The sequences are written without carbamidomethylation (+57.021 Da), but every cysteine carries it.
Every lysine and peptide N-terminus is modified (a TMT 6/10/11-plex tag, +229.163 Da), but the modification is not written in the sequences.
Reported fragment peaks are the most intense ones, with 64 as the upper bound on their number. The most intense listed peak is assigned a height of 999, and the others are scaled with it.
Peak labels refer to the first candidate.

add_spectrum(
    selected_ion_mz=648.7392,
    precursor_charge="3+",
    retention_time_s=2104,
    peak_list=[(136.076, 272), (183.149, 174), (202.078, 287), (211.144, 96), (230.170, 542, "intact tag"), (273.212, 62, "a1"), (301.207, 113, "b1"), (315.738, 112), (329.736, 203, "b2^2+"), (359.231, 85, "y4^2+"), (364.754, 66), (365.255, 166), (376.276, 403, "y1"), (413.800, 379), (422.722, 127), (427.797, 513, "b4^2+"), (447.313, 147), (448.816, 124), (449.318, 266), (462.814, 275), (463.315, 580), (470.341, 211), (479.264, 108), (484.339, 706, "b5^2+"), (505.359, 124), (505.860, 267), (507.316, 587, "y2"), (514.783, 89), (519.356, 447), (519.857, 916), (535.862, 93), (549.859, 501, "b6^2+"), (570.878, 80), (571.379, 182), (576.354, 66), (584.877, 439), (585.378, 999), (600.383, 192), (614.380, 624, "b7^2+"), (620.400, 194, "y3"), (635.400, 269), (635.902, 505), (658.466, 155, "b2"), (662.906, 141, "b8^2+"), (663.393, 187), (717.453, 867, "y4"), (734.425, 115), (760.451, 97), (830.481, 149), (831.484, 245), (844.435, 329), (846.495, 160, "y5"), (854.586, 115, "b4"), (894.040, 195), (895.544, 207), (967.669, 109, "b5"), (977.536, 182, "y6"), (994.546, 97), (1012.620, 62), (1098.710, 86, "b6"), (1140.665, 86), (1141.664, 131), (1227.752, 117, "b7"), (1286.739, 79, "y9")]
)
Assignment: AKPVIMEPIMK (confidence 99%)
Mods: only the fixed ones
Elemental formula: C81[13C]12H161N16[15N]3O20S2
Precursor mass error: +1.9 ppm
Matched intensity: 40%
Observed mass: 1943.196 Da
Specificity: one end was not made by the enzyme
Order not fixed by the main ion series: P3-V4

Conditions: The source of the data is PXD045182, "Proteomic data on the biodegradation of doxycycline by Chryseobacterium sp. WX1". Taxonomy: Chryseobacterium sp. P567. Sample details: strain: WX1; material: cells; time: 24 h; medium: doxycycline degradation medium. Proteolysis was carried out with trypsin. The instrument in this experiment was Orbitrap Exploris 480; ions were fragmented by HCD.